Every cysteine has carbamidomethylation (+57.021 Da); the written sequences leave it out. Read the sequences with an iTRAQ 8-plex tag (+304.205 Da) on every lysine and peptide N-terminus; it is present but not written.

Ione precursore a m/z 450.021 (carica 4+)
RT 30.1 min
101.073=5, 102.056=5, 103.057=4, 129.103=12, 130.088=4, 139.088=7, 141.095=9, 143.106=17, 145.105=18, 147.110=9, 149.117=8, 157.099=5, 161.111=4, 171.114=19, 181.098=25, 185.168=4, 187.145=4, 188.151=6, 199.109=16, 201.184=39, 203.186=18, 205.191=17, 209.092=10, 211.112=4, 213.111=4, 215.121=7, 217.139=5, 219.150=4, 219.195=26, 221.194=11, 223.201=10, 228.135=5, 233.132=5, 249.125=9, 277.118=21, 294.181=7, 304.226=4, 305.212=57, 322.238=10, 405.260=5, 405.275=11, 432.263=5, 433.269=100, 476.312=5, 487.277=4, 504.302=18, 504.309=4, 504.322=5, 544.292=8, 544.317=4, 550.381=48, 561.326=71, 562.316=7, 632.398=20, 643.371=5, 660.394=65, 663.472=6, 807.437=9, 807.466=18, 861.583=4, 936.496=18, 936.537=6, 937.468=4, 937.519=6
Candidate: QAGVFEPTIVK (confident)
Modified residues: only the fixed ones; Chemical formula: C69[13C]14H137N19[15N]2O22; Calculated monoisotopic mass: 1796.0657 Da; Explained intensity: 49%; Bond coverage: 8 of 10; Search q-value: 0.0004; From protein: T-complex protein 1 subunit alpha (TCP1, A0ABI7Z4U7); Protein positions: 514-524; Protein's organism: Felis catus; Observed mass: 1796.055 Da
Fragment matches: 228.14 is int(AGV), 305.21 is intact tag, 405.28 is a1, 433.27 is b1, 476.31 is a2, 487.28 is b2-NH3, 504.31 is b2, 544.29 is b3-NH3, 550.38 is y2, 561.33 is b3, 632.40 is a4, 643.37 is b4-NH3, 660.39 is b4, 663.47 is y3, 807.47 is b5, 861.58 is y5, 936.50 is b6

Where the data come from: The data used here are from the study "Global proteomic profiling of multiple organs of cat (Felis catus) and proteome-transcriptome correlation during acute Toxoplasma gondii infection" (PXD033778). Sample: Felis catus. Sample conditions: time: 7 days post-infection. Proteolysis was carried out with trypsin. MS/MS acquired on TripleTOF 5600.